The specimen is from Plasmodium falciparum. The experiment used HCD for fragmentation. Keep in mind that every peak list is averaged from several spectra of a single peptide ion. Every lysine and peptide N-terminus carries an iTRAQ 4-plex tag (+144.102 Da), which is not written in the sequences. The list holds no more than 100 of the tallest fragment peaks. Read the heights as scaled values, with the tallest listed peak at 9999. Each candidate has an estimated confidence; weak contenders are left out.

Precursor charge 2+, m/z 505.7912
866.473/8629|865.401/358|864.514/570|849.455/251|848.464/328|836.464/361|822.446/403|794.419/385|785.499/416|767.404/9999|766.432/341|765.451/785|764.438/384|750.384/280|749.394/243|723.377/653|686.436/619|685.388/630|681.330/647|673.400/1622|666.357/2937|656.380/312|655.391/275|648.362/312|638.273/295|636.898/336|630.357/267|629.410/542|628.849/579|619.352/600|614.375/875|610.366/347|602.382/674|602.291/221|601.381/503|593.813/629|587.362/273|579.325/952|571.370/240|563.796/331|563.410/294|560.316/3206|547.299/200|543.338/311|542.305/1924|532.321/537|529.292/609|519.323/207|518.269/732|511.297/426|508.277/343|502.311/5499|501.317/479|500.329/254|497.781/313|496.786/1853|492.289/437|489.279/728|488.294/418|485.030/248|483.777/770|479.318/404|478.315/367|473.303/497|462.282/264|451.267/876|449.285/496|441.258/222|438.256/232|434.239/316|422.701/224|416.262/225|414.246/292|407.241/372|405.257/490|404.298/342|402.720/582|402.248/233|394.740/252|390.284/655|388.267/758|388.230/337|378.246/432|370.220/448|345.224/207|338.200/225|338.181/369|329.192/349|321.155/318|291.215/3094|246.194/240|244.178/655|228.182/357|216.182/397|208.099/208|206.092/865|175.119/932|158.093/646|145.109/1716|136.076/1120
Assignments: 175.12: y1+, 338.18: y2+, 451.27: y3+, 579.33: y4+, 666.36: y5+, 767.40: y6+, 244.18: b1+, 345.22: b2+, 560.32: b4+, 673.40: b5+, 836.46: b6+, 158.09: y1-NH3+, 321.16: y2-NH3+, 434.24: y3-NH3+, 749.39: y6-H2O+, 750.38: y6-NH3+, 414.25: b3-H2O+, 542.31: b4-H2O+, 655.39: b5-H2O+, 216.18: a1+, 532.32: a4+, 496.79: parent-H2O++, 136.08: Imm-Y, 145.11: cleaved tag
Top hit: VTSQLYR, probability 99%
PTMs: only the fixed ones | Molecular formula: C42[13C]3H75N12[15N]O13 | Calculated mass: 1009.5678 Da | Intensity explained: 40% | Bonds covered: 6 of 6